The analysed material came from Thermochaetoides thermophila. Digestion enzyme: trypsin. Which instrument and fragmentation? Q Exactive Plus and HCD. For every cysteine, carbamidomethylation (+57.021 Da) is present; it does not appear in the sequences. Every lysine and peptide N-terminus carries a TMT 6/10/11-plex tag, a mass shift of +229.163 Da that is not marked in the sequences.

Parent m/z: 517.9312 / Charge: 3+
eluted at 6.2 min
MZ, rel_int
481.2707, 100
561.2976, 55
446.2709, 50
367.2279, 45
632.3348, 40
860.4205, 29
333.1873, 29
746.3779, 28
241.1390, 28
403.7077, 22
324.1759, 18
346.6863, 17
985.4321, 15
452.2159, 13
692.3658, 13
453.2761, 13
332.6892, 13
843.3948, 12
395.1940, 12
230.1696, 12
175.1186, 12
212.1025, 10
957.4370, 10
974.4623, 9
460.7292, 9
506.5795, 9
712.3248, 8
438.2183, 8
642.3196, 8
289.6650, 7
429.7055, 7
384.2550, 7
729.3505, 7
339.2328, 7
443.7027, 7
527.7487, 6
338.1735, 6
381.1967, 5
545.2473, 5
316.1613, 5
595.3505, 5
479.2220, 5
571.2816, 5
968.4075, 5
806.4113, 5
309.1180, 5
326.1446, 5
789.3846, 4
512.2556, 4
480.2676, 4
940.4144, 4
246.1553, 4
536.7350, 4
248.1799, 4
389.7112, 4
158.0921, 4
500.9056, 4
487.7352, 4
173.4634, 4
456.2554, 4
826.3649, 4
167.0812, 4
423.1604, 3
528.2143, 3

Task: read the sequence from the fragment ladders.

A neutral mass of 1550.772 Da follows from the precursor at m/z 517.9312 with charge 3+.

The y series goes from the C-terminus, and its starting value is water plus a proton (19.018):
y1 175.1186: +156.1008 = R
y2 246.1553: +71.0367 = A
y3 333.1873: +87.0320 = S
y4 446.2709: +113.0836 = L/I
y5 561.2976: +115.0267 = D
y6 632.3348: +71.0372 = A
y7 746.3779: +114.0431 = N
y8 860.4205: +114.0426 = N
y9 974.4623: +114.0418 = N
Delta mass, final y ion to intact peptide (MH+): 577.32 = unidentified residues

b ladder from the N-terminus, baseline proton = 1.007:
b1 367.2279: +366.2206 = H with the terminal +229.16
b2 481.2707: +114.0428 = N
b4 692.3658: +211.0951 = a gap that fits N + P (order open)
b5 806.4113: +114.0455 = N

Across the two ladders, b 481.2707 to the complement of y 974.4623: 97.05 = P

Assigned peptide HNPNNNADISAR, theoretical mass 1550.775 Da. Telling L from I takes more than these masses.

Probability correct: 0.99
Peak identities: 158.0921 [y(1)-NH3] | 175.1186 [y(1)] | 212.1025 [internal-NP] | 230.1696 [cleaved tag] | 241.1390 [b(2) 2+] | 246.1553 [y(2)] | 289.6650 [b(3) 2+] | 316.1613 [y(3)-NH3] | 326.1446 [internal-NPN] | 333.1873 [y(3)] | 338.1735 [b(4)-NH3 2+] | 339.2328 [a(1)] | 346.6863 [b(4) 2+] | 367.2279 [b(1)] | 395.1940 [b(5)-NH3 2+] | 403.7077 [b(5) 2+] | 446.2709 [y(4)] | 452.2159 [b(6)-NH3 2+] | 453.2761 [a(2)] | 460.7292 [b(6) 2+] | 479.2220 [y(9)-NH3 2+] | 481.2707 [b(2)] | 487.7352 [y(9) 2+] | 512.2556 [parent-NH3 3+] | 527.7487 [y(10)-NH3 2+] | 545.2473 [b(8)-NH3 2+] | 561.2976 [y(5)] | 632.3348 [y(6)] | 692.3658 [b(4)] | 729.3505 [y(7)-NH3] | 746.3779 [y(7)] | 789.3846 [b(5)-NH3] | 806.4113 [b(5)] | 843.3948 [y(8)-NH3] | 860.4205 [y(8)] | 957.4370 [y(9)-NH3] | 974.4623 [y(9)]